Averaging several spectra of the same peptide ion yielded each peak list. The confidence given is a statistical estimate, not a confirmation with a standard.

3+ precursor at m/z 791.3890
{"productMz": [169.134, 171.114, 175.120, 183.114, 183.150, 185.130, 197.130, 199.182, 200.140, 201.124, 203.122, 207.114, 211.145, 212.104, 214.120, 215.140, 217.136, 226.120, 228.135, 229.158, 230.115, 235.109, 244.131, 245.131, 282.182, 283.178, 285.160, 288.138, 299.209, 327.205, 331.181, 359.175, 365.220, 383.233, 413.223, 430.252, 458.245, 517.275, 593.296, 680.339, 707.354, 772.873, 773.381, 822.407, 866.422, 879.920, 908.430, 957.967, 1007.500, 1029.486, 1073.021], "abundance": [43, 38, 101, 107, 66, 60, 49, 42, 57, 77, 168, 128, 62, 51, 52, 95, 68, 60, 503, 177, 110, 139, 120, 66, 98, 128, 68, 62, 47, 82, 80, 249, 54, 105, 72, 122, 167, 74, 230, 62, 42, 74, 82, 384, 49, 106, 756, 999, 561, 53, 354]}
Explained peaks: y1 at 175.120, y5 at 517.275, y6 at 680.339, y7 at 866.422, y8 at 1029.486, y9++ at 593.296, y11++ at 707.354, y12++ at 772.873, y13++ at 822.407, y14++ at 879.920, y15++ at 908.430, y16++ at 957.967, y17++ at 1007.500, y18++ at 1073.021, b3 at 228.135, b4 at 359.175, b5 at 458.245, a3 at 200.140, a4 at 331.181, a5 at 430.252, internal ML-CO at 217.136, internal ML at 245.131, internal GVM at 288.138, y12++ 13C at 773.381
Likeliest peptide: AGVMVVGDVMLDRYWYGPTSR (99%)
Modified residues: none
Elemental formula: C106H162N28O30S2
Calculated mass: 2371.1453 Da
Protein match: Bifunctional protein HldE (hldE, P76658)
Protein positions: 11-31

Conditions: The analysed material came from Escherichia coli. The spectra were recorded with HCD fragmentation.